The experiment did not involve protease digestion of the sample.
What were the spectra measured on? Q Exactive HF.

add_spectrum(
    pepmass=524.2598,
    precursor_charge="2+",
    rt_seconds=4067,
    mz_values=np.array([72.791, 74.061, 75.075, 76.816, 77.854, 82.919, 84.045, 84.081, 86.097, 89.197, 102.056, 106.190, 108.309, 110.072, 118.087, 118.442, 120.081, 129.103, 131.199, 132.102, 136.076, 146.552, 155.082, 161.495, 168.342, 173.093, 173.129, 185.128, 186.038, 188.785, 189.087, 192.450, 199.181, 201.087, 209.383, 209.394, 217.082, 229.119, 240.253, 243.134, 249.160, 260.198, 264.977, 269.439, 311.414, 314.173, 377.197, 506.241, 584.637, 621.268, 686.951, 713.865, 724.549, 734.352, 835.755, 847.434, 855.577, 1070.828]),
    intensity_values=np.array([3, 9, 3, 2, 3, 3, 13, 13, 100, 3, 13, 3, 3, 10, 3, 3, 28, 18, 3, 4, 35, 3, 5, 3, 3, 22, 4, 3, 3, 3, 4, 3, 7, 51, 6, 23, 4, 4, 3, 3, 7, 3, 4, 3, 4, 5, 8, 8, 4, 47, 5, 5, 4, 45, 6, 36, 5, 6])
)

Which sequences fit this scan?
AEILDEMRA, 99%

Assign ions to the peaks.
* 84.045 = imm E-H2O
* 86.097 = imm L/I
* 102.056 = imm E
* 173.093 = a2
* 201.087 = b2
* 229.119 = internal LD
* 243.134 = internal EI
* 314.173 = b3
* 377.197 = y3
* 506.241 = y4
* 621.268 = y5
* 734.352 = y6
* 847.434 = y7

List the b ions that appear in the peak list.
b2 and b3.

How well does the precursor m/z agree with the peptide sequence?
The m/z calculates to 524.2606, so the error is -1.5 ppm.